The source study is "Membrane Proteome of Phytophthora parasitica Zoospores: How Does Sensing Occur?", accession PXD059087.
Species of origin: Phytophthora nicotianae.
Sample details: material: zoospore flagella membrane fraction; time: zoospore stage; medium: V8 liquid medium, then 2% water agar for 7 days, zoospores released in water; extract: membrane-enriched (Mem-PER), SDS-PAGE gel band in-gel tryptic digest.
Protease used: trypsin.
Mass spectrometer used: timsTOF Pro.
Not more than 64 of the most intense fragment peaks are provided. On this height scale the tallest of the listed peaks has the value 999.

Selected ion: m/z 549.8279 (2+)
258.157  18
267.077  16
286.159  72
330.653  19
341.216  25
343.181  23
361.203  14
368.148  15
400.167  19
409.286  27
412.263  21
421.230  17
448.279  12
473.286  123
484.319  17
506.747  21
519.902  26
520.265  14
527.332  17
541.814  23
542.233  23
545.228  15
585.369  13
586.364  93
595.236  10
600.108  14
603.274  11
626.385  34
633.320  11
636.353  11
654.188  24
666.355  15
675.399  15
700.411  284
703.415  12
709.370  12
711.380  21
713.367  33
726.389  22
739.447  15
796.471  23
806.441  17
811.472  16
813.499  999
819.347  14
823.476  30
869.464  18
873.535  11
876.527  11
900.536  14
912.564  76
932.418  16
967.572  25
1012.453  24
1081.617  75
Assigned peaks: 258.16 is a2; 286.16 is b2; 341.22 is int. LNL; 448.28 is y8-NH3++; 473.29 is y4; 586.36 is y5; 700.41 is y6; 739.45 is b6; 796.47 is y7-NH3; 813.50 is y7; 912.56 is y8
Sequence: WVLNLLANR (near certain)
Mods: none
Calculated mass: 1097.6346 Da
Mass error: +6.1 ppm
Neutral mass: 1097.641 Da